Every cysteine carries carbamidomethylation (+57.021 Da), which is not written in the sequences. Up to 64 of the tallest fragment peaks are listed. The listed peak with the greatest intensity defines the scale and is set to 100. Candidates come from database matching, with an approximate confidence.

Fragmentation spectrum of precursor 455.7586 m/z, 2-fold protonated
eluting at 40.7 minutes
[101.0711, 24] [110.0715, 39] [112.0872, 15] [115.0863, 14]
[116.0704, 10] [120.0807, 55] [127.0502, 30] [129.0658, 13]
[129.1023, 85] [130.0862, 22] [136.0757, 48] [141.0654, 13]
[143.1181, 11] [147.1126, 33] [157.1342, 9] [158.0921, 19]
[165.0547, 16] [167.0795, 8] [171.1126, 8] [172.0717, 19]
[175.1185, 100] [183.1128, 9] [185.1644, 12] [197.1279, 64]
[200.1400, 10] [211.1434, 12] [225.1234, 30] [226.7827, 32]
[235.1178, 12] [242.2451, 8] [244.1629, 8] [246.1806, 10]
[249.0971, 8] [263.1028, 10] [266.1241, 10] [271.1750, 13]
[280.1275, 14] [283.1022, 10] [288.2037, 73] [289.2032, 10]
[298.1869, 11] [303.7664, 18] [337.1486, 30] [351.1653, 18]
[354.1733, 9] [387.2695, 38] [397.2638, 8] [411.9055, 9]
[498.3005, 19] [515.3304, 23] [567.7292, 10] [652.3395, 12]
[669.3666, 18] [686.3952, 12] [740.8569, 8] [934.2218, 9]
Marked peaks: 175.1185 y1 +R; 288.2037 y2 +I; 387.2695 y3 +V; 515.3304 y4 +Q; 686.3952 y6 +GN; 225.1234 b2 +[Gln->pyro-Glu]-QL; 158.0921 y1-NH3; 271.1750 y2-NH3; 498.3005 y4-NH3; 669.3666 y6-NH3; 197.1279 a2; 101.0711 Imm-Q; 112.0872 Imm-R-NH3
Peptide: [Gln->pyro-Glu]-QLGNQVIR 0.99
Elemental formula: C39H67N13O12
Explained intensity: 37%
Bond coverage: 5 of 7
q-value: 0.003
Protein match: Dynamin (shi, P27619)
Measured neutral mass: 909.503 Da

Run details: Species: Drosophila melanogaster. The sample: extract: affinity pull-down. The protease used was trypsin. Which instrument and fragmentation? Q Exactive and HCD.